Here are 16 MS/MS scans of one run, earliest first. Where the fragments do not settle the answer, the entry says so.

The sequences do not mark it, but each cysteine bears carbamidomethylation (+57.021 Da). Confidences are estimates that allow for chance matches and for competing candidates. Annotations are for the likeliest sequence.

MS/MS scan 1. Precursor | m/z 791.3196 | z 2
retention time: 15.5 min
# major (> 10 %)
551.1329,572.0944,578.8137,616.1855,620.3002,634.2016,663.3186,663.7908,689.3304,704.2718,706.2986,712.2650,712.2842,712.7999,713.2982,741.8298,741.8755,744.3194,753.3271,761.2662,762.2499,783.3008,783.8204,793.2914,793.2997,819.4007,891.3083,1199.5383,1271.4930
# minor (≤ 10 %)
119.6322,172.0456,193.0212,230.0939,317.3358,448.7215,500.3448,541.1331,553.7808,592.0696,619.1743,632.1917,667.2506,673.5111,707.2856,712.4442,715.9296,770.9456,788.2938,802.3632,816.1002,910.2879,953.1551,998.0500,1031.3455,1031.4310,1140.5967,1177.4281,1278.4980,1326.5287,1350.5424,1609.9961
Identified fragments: 620.30 -> y5, 819.40 -> y7, 1278.50 -> y10, 634.20 -> b5, 891.31 -> b7, 1177.43 -> b10, 802.36 -> y7-NH3, 616.19 -> b5-H2O, 1031.35 -> b9-H2O
Best candidate: MTASY(ph)EQASQETR
Certainty: moderate
Runners-up: MTAS(ph)YEQASQETR, very weak

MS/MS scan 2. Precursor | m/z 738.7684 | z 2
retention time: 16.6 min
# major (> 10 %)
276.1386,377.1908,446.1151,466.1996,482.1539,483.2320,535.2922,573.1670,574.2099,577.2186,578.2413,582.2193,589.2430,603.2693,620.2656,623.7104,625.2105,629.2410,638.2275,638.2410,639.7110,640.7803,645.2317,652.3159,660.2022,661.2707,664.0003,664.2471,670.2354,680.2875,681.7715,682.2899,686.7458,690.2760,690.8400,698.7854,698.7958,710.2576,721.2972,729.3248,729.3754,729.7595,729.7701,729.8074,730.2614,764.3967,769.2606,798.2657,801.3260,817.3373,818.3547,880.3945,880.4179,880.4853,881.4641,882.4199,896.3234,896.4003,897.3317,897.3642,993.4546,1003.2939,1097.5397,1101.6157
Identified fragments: 680.29 -> y4, 817.34 -> y5, 638.23 -> y8++, 660.20 -> b5, 896.32 -> b7, 589.24 -> y8-H3PO4++, 686.75 -> y9-NH3++, 729.77 -> prec-H2O++, 730.26 -> prec-NH3++, 897.33 -> b7 iso1
Best candidate: SNYS(ph)QHVY(ph)YR
Certainty: weak
Runners-up: SNYS(ph)QHVYY(ph)R, very weak

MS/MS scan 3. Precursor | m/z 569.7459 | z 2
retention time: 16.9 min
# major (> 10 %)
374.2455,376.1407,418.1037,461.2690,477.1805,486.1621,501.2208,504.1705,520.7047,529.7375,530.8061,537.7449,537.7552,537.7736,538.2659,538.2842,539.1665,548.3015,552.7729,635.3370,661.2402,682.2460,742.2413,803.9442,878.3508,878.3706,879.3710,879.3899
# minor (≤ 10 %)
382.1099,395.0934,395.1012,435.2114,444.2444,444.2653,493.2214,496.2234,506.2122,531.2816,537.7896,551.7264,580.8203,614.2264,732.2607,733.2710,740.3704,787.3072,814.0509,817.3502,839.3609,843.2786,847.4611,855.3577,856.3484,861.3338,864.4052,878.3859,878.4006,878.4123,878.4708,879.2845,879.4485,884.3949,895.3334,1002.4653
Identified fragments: 374.25 -> y3, 461.27 -> y4, 548.30 -> y5, 635.34 -> y6, 878.37 -> y7, 496.22 -> y8++, 879.28 -> b7, 444.24 -> y4-NH3, 531.28 -> y5-NH3, 861.33 -> y7-NH3, 537.74 -> prec-CH4SO++
Best candidate: M(ox)IY(ph)SSSNLK
Certainty: very strong
Runners-up: none
Chemical formula: C45H76N11O19PS
Precursor mass error: -0.4 ppm
Bond coverage: 7 of 8
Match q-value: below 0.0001

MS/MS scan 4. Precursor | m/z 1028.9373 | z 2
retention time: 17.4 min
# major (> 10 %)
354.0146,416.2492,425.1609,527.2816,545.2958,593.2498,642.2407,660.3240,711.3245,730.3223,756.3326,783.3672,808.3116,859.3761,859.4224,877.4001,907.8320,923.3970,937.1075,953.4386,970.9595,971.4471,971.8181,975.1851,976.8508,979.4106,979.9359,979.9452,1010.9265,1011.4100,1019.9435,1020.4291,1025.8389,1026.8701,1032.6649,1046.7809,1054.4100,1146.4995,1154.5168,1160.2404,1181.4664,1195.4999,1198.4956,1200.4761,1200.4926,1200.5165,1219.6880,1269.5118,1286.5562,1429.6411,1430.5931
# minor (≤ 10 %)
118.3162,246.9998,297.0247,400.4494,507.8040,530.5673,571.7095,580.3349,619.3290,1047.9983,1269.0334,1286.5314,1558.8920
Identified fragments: 416.25 -> y4, 545.30 -> y5, 660.32 -> y6, 859.42 -> y8, 1200.48 -> y11, 923.40 -> y17++, 1269.51 -> b12, 527.28 -> y5-H2O, 979.95 -> prec-H3PO4++, 1019.94 -> prec-H2O++, 1020.43 -> prec-NH3++
Best candidate: NPETSVTQS(ph)SSAQDEPATK
Certainty: weak
Runners-up: NPETSVTQSSS(ph)AQDEPATK, very weak; NPETSVTQSS(ph)SAQDEPATK, very weak

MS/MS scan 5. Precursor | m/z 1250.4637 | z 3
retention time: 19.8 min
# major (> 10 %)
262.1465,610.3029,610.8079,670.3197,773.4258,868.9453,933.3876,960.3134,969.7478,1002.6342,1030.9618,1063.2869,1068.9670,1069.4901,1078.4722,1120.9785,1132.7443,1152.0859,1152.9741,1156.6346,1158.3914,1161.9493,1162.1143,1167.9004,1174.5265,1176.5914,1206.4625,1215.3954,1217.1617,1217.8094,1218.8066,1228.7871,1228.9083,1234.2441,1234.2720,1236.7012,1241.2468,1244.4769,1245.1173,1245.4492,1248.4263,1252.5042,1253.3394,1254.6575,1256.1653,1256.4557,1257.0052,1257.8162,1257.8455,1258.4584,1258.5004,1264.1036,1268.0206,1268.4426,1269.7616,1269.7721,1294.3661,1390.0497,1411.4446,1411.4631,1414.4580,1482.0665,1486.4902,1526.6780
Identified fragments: 262.15 -> y2, 773.43 -> y7, 610.30 -> y12++, 1068.97 -> y20++, 1258.50 -> y23-H2O++, 1217.81 -> prec-H3PO4+++, 1244.48 -> prec-H2O+++, 610.81 -> y12++ iso1
Best candidate: NS(ph)CQDSEADEETS(ph)PGFDEQEDGSSSQTANKPSR
Certainty: very weak
Runners-up: NSCQDS(ph)EADEETS(ph)PGFDEQEDGSSSQTANKPSR, very weak; NSCQDSEADEET(ph)S(ph)PGFDEQEDGSSSQTANKPSR, very weak; NS(ph)CQDS(ph)EADEETSPGFDEQEDGSSSQTANKPSR, very weak

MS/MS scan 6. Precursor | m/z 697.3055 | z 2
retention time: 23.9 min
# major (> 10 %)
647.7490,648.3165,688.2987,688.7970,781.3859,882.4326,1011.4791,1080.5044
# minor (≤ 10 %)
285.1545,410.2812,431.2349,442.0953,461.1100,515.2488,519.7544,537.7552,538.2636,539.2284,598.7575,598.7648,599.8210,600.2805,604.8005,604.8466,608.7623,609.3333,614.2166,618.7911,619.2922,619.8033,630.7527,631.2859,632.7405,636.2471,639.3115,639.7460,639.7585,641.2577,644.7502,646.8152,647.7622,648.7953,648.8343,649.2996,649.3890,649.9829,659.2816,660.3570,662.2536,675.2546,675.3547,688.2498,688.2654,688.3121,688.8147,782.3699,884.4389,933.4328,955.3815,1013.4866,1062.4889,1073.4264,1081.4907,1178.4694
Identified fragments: 609.33 -> y5, 781.39 -> y7, 882.43 -> y8, 1011.48 -> y9, 1178.47 -> y10, 1080.50 -> y10-H3PO4, 604.80 -> y11-H3PO4++, 285.15 -> b3-H3PO4, 515.25 -> b5-H3PO4, 648.32 -> prec-H3PO4++, 688.30 -> prec-H2O++, 688.80 -> prec-NH3++
Best candidate: SKS(ph)ETGDSSIFR
Certainty: very strong
Runners-up: none
Chemical formula: C54H89N16O25P
Precursor mass error: +3.0 ppm
Bond coverage: 5 of 11
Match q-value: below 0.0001

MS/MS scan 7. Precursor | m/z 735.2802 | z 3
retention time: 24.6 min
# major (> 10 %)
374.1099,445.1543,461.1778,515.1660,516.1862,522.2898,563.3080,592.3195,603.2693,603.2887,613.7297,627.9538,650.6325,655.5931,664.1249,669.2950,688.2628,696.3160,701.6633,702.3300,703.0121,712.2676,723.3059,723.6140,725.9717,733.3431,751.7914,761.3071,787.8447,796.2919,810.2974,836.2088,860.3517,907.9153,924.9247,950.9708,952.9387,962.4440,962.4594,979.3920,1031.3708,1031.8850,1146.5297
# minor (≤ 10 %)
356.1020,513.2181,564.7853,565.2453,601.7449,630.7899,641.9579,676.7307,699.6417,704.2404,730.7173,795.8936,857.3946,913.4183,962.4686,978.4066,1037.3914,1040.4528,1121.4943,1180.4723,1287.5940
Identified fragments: 613.73 -> y8++, 1031.37 -> y15++, 516.19 -> b5, 860.35 -> y13-H3PO4++
Best candidate: AADEEAFEDNS(ph)EEY(ph)IRR
Certainty: strong
Runners-up: none
Chemical formula: C85H128N24O41P2
Precursor mass error: +2.0 ppm
Bond coverage: 3 of 16
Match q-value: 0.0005

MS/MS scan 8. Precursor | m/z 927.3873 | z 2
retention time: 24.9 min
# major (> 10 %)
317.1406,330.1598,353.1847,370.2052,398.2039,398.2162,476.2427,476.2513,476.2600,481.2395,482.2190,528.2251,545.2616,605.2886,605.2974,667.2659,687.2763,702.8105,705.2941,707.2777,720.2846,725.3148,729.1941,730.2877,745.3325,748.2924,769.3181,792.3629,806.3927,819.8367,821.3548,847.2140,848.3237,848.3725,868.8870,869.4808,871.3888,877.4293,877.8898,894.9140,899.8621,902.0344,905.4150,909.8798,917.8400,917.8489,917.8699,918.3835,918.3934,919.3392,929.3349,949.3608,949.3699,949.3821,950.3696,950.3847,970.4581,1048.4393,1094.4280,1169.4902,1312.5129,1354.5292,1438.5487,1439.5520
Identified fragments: 476.24 -> y4, 605.29 -> y5, 848.32 -> y6, 949.37 -> y7, 1048.44 -> y8, 1438.55 -> y11, 769.32 -> y12++, 819.84 -> y13++, 317.14 -> b3, 545.26 -> b5, 705.29 -> b6, 905.42 -> b8, 398.20 -> b4-H2O, 528.23 -> b5-NH3, 687.28 -> b6-H2O, 918.38 -> prec-H2O++
Best candidate: SQTVECTVTY(ph)ESDVR
Certainty: very strong
Runners-up: none
Chemical formula: C72H117N20O33PS
Precursor mass error: +2.7 ppm
Bond coverage: 10 of 14
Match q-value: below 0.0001

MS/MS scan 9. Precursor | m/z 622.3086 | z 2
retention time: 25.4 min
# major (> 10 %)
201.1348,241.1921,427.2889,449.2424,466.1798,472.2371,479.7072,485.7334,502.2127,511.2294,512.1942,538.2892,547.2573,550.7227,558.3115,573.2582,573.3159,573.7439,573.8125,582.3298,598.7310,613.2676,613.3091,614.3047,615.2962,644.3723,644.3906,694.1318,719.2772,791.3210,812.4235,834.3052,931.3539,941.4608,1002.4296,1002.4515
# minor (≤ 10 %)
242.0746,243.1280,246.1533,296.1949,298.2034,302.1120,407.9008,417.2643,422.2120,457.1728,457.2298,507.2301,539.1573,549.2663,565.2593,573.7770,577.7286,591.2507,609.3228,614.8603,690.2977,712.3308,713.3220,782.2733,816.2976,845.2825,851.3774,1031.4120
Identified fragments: 644.37 -> y5, 1002.43 -> y7, 457.23 -> a3, 573.32 -> prec-H3PO4++, 613.31 -> prec-H2O++
Best candidate: KIY(ph)DVEQLR
Certainty: strong
Runners-up: none
Chemical formula: C52H87N14O19P
Precursor mass error: +1.4 ppm
Bond coverage: 2 of 8
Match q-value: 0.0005

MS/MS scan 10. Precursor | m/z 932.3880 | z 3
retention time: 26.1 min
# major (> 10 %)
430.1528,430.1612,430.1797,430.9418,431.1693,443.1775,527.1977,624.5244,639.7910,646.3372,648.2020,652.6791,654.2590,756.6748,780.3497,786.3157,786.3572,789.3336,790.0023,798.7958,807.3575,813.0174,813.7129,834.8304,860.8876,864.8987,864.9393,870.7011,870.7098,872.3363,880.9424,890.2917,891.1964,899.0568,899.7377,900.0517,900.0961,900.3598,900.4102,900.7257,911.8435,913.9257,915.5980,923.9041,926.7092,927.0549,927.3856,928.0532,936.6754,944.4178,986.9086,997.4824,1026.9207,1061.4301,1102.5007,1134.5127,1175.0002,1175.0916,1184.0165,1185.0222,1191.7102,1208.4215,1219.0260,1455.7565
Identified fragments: 646.34 -> y6, 900.36 -> y8, 864.90 -> y16++, 1061.43 -> y19++, 1219.03 -> y22++, 430.15 -> b5, 527.20 -> b6, 1134.51 -> y21-H3PO4++, 1175.00 -> y21-NH3++, 872.34 -> b9-H3PO4, 899.74 -> prec-H3PO4+++, 926.71 -> prec-NH3+++
Best candidate: GEGDAPFS(ph)EPGTTSTQRPSS(ph)PETATK
Certainty: very weak
Runners-up: GEGDAPFSEPGTTSTQRPS(ph)S(ph)PETATK, very weak; GEGDAPFSEPGTTS(ph)TQRPSS(ph)PETATK, very weak; GEGDAPFSEPGTT(ph)STQRPSS(ph)PETATK, very weak

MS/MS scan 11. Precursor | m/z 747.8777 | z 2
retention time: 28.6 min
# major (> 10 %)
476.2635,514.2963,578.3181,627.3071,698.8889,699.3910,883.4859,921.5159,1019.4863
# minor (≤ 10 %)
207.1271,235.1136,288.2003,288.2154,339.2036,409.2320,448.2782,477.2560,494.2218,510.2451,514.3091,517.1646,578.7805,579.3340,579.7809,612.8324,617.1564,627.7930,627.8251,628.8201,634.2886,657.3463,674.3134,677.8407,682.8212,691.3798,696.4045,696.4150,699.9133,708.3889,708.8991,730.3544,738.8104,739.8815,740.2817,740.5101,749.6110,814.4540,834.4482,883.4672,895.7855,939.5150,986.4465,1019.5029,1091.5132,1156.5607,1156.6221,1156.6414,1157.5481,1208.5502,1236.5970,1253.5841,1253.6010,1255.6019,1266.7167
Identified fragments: 288.20 -> y2, 514.30 -> y4, 1019.49 -> y8, 510.25 -> y8++, 1156.56 -> y9, 578.78 -> y9++, 1253.60 -> y10, 627.31 -> y10++, 339.20 -> b3, 476.26 -> b4, 814.45 -> b7, 696.40 -> y6-H3PO4, 921.52 -> y8-H3PO4, 1236.60 -> y10-NH3, 578.32 -> y10-H3PO4++, 682.82 -> y11-NH3++, 883.49 -> b8-H3PO4, 698.89 -> prec-H3PO4++, 699.39 -> prec-H3PO4++ iso1
Best candidate: LQPHPQLS(ph)PEIR
Certainty: very strong
Runners-up: none
Chemical formula: C63H104N19O21P
Precursor mass error: +1.1 ppm
Bond coverage: 6 of 11
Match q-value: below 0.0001

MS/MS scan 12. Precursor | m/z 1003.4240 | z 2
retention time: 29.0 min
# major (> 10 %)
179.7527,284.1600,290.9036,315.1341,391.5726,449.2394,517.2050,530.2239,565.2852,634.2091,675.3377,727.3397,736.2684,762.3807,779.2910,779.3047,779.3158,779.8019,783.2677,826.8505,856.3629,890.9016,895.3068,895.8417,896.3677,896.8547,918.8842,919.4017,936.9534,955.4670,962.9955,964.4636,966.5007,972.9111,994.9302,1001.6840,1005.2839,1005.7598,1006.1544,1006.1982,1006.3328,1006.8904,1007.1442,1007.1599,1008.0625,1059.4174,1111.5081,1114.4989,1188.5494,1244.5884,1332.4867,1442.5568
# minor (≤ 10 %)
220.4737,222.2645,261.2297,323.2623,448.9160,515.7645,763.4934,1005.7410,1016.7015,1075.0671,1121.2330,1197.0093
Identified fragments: 565.29 -> y5, 779.30 -> y13++, 896.37 -> y15++, 449.24 -> b4, 675.34 -> b6, 762.38 -> b7, 1111.51 -> b10, 1442.56 -> y12-H2O, 284.16 -> b3-H2O, 779.80 -> y13++ iso1
Best candidate: ITSFPESEGYSY(ph)ETSTK
Certainty: weak
Runners-up: ITSFPESEGY(ph)SYETSTK, very weak

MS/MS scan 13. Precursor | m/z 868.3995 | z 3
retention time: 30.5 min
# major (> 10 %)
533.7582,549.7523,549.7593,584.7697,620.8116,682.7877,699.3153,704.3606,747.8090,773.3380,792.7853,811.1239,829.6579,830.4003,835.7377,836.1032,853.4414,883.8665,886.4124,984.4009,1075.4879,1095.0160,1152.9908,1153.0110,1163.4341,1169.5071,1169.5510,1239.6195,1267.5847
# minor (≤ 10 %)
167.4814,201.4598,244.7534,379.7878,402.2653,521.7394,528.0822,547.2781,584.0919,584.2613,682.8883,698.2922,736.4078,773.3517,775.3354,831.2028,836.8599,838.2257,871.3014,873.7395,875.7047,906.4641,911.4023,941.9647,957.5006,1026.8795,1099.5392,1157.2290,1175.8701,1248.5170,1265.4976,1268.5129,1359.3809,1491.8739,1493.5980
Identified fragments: 773.34 -> y5, 886.41 -> y6, 549.75 -> y8++, 1265.50 -> y9, 682.79 -> y10++, 1493.60 -> y11, 883.87 -> y14++, 1152.99 -> y19++, 1239.62 -> b12, 984.40 -> y7-NH3, 584.26 -> y9-H3PO4++, 906.46 -> b9-H2O, 547.28 -> b11-NH3++, 704.36 -> b14-H3PO4++, 835.74 -> prec-H3PO4+++
Best candidate: AVKPEPTNSSVEVS(ph)PDIY(ph)QQVR
Certainty: strong
Runners-up: none
Chemical formula: C106H173N29O43P2
Precursor mass error: +1.9 ppm
Bond coverage: 8 of 21
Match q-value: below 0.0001

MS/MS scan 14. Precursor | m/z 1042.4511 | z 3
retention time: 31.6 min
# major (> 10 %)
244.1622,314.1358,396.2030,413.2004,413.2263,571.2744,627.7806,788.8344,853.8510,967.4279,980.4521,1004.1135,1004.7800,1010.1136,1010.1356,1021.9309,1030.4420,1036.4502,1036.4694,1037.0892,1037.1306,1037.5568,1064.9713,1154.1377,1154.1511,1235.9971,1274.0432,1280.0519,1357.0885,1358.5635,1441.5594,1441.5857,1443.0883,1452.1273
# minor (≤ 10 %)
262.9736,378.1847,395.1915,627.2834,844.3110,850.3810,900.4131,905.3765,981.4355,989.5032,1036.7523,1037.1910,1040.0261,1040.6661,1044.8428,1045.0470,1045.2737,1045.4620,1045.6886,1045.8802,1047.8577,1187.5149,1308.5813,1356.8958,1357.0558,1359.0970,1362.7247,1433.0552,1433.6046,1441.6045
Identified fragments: 244.16 -> y2, 571.27 -> y5, 989.50 -> y9, 627.28 -> y11++, 788.83 -> y13++, 1357.06 -> y24++, 314.14 -> b3, 413.20 -> b4, 1441.59 -> b26++, 1064.97 -> y19-H3PO4++, 1441.60 -> y26-NH3++, 395.19 -> b4-H2O, 980.45 -> b10-H2O, 1433.06 -> b26-NH3++, 1036.45 -> prec-H2O+++
Best candidate: EPSVPASCAVSATYERS(ph)PS(ph)PAHLPDDPK
Certainty: weak
Runners-up: EPSVPASCAVSATY(ph)ERSPS(ph)PAHLPDDPK, very weak; EPSVPASCAVSATY(ph)ERS(ph)PSPAHLPDDPK, very weak

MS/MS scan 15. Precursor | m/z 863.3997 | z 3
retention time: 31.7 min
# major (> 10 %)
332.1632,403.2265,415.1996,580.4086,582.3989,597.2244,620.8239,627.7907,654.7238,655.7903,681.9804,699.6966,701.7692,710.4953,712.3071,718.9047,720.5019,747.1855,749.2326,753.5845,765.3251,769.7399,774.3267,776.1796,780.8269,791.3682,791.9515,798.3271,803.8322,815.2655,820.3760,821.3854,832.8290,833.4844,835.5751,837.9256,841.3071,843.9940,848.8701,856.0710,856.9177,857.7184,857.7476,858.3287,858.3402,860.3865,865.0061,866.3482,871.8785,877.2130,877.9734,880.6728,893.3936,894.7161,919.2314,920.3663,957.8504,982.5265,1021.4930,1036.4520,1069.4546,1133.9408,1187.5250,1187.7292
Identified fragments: 403.23 -> y4, 1021.49 -> y9, 803.83 -> y13++, 860.39 -> y14++, 982.53 -> b9, 848.87 -> b14++, 857.72 -> prec-NH3+++
Best candidate: TSRPENAIIY(ph)NNNEDFQVGQAK
Certainty: weak
Runners-up: none

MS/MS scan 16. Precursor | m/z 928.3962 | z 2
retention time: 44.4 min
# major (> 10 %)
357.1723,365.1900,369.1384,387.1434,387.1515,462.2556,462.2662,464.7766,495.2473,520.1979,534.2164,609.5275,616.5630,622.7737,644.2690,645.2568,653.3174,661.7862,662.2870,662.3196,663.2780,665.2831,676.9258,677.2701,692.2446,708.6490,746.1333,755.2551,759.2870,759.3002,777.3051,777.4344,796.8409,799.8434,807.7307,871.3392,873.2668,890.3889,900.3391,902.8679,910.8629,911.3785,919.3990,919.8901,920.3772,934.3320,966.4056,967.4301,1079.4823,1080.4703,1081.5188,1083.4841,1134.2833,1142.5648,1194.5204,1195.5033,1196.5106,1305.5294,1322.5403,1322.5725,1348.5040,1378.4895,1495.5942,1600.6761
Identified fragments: 462.26 -> y4, 966.41 -> y7, 1079.48 -> y8, 1194.52 -> y9, 1322.57 -> y10, 661.79 -> y10++, 799.84 -> y12++, 387.15 -> b3, 534.22 -> b4, 662.29 -> b5, 777.31 -> b6, 890.39 -> b7, 1305.53 -> y10-NH3, 369.14 -> b3-H2O, 644.27 -> b5-H2O, 645.26 -> b5-NH3, 759.30 -> b6-H2O, 919.40 -> prec-H2O++, 919.89 -> prec-NH3++
Best candidate: EQEFQDIY(ph)NFVESK
Certainty: very strong
Runners-up: none
Chemical formula: C80H115N18O31P
Precursor mass error: +3.5 ppm
Bond coverage: 7 of 13
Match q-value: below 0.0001

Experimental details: Derived from Homo sapiens. Lysate digested with EasyPep Mini kit; phosphopeptides enriched with High-Select TiO2 kit; LC-MS/MS. Recorded for this sample: strain: HEK293T; material: cell lysate; extract: TiO2 phosphopeptide enrichment. Protease for the digest: trypsin.